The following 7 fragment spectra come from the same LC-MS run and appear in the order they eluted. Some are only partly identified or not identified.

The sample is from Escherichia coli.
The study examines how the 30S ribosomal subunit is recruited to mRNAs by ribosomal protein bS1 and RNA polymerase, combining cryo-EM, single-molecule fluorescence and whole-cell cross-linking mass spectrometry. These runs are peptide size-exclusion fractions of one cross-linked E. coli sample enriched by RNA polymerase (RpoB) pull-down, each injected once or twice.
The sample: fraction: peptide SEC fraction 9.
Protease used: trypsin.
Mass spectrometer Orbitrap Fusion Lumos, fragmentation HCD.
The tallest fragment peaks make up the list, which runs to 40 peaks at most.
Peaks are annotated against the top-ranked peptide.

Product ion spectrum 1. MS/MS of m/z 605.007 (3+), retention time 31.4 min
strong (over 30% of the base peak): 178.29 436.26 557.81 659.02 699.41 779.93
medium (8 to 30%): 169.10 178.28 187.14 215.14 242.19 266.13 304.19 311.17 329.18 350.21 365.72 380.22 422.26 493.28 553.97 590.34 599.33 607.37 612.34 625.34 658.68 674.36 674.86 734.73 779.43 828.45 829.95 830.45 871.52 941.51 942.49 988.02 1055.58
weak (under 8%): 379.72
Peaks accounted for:
| m/z | ion |
|---|---|
| 699.41 | y7 |
| 350.21 | y7^2+ |
| 828.45 | y8 +Q[Deamidated] |
| 942.49 | y9 +N |
| 1055.58 | y10 +L |
| 612.34 | y12^2+ +PA |
| 266.13 | b2 +HQ |
| 590.34 | b5 +KPV |
| 379.72 | b7^2+ +PA |
| 871.52 | b8 +L |
| 436.26 | b8^2+ |
| 493.28 | b9^2+ +N |
| 557.81 | b10^2+ +Q[Deamidated] |
| 599.33 | parent-17^3+ |
| 169.10 | int(PA) |
Proposed sequence: HQKPVPALNQ[Deamidated]PGGIVEK
Probability: 0.90
Other possibilities: none
Modifications: deamidation on Q10; Share of listed intensity explained: 47%; Order not fixed by the main ion series: H1-Q2, K3-V5, P6-A7, P11-K17

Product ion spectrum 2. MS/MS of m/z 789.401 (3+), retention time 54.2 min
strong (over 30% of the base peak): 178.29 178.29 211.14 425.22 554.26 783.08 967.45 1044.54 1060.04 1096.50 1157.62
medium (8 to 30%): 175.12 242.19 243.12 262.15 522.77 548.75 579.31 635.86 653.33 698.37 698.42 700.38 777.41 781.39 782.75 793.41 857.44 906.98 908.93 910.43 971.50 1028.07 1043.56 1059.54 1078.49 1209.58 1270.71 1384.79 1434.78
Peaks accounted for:
| m/z | ion |
|---|---|
| 175.12 | y1 +R |
| 262.15 | y2 +S |
| 425.22 | y3 +Y |
| 554.26 | y4 +E |
| 653.33 | y5 +V |
| 781.39 | y6 +Q |
| 910.43 | y7 +E |
| 967.45 | y8 +G |
| 1096.50 | y9 +E |
| 548.75 | y9^2+ |
| 1209.58 | y10 +L |
| 698.42 | b7 |
| 1044.54 | b11 |
| 522.77 | b11^2+ |
| 1157.62 | b12 +L |
| 579.31 | b12^2+ |
| 1270.71 | b13 +L |
| 635.86 | b13^2+ |
| 700.38 | b14^2+ +E |
| 793.41 | b16^2+ +GE |
| 857.44 | b17^2+ +Q |
| 906.98 | b18^2+ +V |
| 971.50 | b19^2+ +E |
| 1078.49 | y9-18 |
Proposed sequence: KATIVNAGSSDLLEGEQVEYSR
Probability: 0.75
Other possibilities: none

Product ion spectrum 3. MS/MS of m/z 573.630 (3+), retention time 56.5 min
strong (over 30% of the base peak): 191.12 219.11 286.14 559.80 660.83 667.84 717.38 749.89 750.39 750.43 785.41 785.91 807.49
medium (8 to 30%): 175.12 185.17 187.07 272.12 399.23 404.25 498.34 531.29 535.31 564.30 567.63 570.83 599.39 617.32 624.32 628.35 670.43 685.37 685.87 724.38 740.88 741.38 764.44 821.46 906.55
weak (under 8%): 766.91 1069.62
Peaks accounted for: nothing assigned
Proposed sequence: none found

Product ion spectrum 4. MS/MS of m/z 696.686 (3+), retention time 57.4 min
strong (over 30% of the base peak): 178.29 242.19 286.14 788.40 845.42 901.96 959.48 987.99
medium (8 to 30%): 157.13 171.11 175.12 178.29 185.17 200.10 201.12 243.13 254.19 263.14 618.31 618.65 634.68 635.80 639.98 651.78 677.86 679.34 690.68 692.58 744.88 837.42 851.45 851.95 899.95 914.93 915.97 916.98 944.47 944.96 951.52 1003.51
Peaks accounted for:
| m/z | ion |
|---|---|
| 744.88 | y14^2+ |
| 788.40 | y15^2+ +S |
| 845.42 | y16^2+ +N |
| 901.96 | y17^2+ +I |
| 959.48 | y18^2+ +D |
| 639.98 | y18^3+ |
| 171.11 | b2 +GL |
| 286.14 | b3 +D |
| 690.68 | parent-18^3+ |
Proposed sequence: GLDINSGALDSNEAEAE[Methyl]IKK
Probability: 0.10
Other possibilities: GLDINSGALDSNE[Methyl]AEAEIKK (0.10); GLDINSGALDSNEAE[Methyl]AEIKK (0.10)
The doubt is over which residue is modified.

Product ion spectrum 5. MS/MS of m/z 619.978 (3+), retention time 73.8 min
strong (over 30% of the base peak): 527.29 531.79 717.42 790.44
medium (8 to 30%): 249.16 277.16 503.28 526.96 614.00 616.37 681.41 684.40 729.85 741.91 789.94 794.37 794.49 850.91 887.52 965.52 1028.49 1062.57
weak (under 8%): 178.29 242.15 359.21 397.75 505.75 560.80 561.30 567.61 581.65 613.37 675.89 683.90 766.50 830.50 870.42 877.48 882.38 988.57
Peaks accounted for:
| m/z | ion |
|---|---|
| 613.37 | y5 |
| 877.48 | y7 +YT |
| 882.38 | b8 |
| 870.42 | y15-17^2+ |
Proposed sequence: THN[Ammonia-loss]QGVFDVYTPDILR
Probability: 0.30
Other possibilities: THNQ[Ammonia-loss]GVFDVYTPDILR (0.10)
The doubt is over which residue is modified.

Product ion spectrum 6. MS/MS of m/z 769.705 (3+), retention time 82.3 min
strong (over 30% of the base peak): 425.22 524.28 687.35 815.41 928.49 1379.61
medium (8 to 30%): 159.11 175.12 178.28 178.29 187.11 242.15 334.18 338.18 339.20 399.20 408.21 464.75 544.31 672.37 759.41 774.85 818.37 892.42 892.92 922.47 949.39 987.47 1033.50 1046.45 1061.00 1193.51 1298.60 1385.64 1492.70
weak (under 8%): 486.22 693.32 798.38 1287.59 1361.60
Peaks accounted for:
| m/z | ion |
|---|---|
| 175.12 | y1 +R |
| 338.18 | y2 +Y |
| 425.22 | y3 +S |
| 524.28 | y4 +V |
| 687.35 | y5 +Y |
| 815.41 | y6 +Q |
| 408.21 | y6^2+ |
| 928.49 | y7 +L |
| 464.75 | y7^2+ |
| 1298.60 | y11 |
| 1385.64 | y12 +S |
| 693.32 | y12^2+ |
| 774.85 | y13^2+ +Y |
| 818.37 | y14^2+ +S |
| 987.47 | y17^2+ +PIQ |
| 1061.00 | y18^2+ +F |
| 187.11 | b2 +SV |
| 334.18 | b3 +F |
| 544.31 | b5 +PI |
| 672.37 | b6 +Q |
| 759.41 | b7 +S |
| 922.47 | b8 +Y |
| 1379.61 | b13 |
| 1492.70 | b14 +L |
| 798.38 | y6-17 |
| 399.20 | y6-18^2+ |
| 1361.60 | b13-18 |
| 159.11 | a2 |
| 242.15 | int(IQ) |
| 339.20 | int(PIQ) |
Proposed sequence: SVFPIQSYSGN[Ammonia-loss]SELQYVSYR
Probability: 0.70
Other possibilities: none

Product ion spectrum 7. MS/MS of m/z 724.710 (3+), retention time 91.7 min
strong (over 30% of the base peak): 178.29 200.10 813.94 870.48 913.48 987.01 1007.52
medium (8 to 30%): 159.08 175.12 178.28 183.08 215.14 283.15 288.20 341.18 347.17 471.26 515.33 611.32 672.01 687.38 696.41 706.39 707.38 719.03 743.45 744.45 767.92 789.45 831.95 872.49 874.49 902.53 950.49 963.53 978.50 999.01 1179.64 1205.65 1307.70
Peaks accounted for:
| m/z | ion |
|---|---|
| 175.12 | y1 +R |
| 789.45 | y6 |
| 902.53 | y7 +L |
| 1179.64 | y9 +NY |
| 1307.70 | y10 +Q |
| 767.92 | y12^2+ +NL |
| 831.95 | y13^2+ +Q |
| 913.48 | y14^2+ +Y |
| 987.01 | y15^2+ +F |
| 200.10 | b2 +AQ |
| 347.17 | b3 +F |
| 978.50 | y15-17^2+ |
| 183.08 | b2-17 |
| 719.03 | parent-17^3+ |
Proposed sequence: AQFYQNLQNYLETE[Methyl]LKR
Probability: 0.40
Other possibilities: AQFYQNLQNYLE[Methyl]TELKR (0.40); AQFYQNLQNYLETELK[Methyl]R (0.05)
The doubt is over which residue is modified.